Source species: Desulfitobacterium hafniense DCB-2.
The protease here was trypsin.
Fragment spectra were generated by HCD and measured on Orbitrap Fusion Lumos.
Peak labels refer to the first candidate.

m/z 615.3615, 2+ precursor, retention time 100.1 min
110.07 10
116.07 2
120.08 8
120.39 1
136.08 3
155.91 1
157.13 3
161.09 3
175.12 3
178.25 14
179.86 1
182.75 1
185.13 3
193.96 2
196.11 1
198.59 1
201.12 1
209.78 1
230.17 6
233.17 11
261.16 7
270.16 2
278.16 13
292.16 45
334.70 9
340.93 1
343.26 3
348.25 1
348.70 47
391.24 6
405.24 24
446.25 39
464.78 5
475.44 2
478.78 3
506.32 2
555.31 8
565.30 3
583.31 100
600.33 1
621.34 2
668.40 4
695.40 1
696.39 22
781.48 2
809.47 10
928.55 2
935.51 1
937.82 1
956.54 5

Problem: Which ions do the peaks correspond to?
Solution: 110.07 imm. H, 120.08 imm. F, 157.13 int IA-CO, 161.09 y2, 185.13 int IA, 230.17 intact tag, 233.17 int LF-CO, 261.16 int LF, 348.70 b4(2+), 405.24 b5(2+), 446.25 b2, 478.78 b6(2+), 555.31 a3, 565.30 b3-H2O, 583.31 b3, 668.40 a4, 696.39 b4, 781.48 a5, 809.47 b5, 928.55 a6, 956.54 b6

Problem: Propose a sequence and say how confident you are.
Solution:
  (+229.16)-TDHILFIAA | 98%

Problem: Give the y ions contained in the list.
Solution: y2.

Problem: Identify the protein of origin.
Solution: ATP-dependent protease ATPase subunit HslU (hslU, B8FRG8), residues 313 to 321.